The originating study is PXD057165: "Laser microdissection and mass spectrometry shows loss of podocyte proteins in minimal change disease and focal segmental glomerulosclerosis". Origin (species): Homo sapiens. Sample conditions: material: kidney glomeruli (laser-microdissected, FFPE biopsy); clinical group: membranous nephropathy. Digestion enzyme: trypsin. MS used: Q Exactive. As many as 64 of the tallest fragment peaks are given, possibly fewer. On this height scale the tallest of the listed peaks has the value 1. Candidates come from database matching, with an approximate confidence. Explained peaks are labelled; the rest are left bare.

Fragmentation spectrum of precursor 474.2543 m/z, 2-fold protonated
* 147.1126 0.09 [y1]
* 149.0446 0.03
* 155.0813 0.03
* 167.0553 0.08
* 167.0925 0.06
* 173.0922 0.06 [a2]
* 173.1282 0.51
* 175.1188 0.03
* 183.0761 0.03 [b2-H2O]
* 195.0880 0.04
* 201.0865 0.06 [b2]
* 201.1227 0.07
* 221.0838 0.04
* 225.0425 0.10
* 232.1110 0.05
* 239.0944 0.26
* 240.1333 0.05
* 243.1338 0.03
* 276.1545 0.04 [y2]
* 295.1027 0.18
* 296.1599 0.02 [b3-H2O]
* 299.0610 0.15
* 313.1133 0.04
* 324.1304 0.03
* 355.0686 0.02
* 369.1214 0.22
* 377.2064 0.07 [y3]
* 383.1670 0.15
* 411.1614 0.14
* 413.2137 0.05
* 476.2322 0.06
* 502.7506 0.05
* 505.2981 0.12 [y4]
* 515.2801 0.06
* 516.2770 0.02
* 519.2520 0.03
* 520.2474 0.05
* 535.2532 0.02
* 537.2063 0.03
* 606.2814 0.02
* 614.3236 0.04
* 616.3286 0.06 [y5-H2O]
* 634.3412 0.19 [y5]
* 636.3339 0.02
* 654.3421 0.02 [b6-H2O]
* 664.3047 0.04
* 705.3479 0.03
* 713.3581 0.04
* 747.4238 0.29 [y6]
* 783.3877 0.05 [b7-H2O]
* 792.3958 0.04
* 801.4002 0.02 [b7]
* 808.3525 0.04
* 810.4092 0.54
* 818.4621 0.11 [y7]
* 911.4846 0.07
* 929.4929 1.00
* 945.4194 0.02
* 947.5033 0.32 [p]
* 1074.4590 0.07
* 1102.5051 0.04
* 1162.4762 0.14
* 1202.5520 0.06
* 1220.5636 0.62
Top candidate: EALEKTEK [0.99]
Elemental formula: C40H70N10O16; Monoisotopic mass: 946.4971 Da; Share of listed intensity explained: 22%; Taxon: Homo sapiens